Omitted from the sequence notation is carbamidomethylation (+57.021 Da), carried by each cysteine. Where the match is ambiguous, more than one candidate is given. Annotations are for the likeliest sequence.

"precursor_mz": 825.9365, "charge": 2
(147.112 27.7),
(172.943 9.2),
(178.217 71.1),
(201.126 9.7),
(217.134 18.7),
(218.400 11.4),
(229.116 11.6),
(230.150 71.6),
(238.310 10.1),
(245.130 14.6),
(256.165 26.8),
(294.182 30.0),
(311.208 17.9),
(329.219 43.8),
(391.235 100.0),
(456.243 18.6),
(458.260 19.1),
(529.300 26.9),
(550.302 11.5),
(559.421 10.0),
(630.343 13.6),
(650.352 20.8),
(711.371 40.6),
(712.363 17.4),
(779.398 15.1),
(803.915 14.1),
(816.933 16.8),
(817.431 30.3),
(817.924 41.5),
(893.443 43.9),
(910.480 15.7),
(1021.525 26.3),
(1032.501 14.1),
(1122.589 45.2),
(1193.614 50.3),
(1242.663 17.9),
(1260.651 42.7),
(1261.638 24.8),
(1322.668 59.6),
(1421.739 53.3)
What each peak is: 147.112: y1, 217.134: internal-PF-CO, 230.150: b2, 245.130: internal-PF, 294.182: y2, 311.208: b3-H2O, 329.219: b3, 391.235: y3, 458.260: b4, 529.300: b5, 630.343: b6, 650.352: y6, 711.371: y13++, 779.398: y7, 816.933: precursor-H2O++, 817.431: precursor-NH3++, 893.443: y8, 1021.525: y9, 1122.589: y10, 1193.614: y11, 1260.651: b12, 1322.668: y12, 1421.739: y13
Peptide: TKVEATKNETSAPFK
Confidence in the match: secure
Molecular formula: C72H119N19O25
Backbone bonds with an ion: 11 of 14
Measured neutral mass: 1649.858 Da

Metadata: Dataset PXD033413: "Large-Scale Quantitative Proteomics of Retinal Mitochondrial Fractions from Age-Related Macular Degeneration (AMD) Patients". Taxonomy: Homo sapiens. Sample conditions: material: retinal pigment epithelium, organelle-enriched fraction; clinical group: no AMD (Minnesota Grading System stage 1). The proteins underwent trypsin digestion. The instrument in this experiment was Orbitrap Fusion Lumos.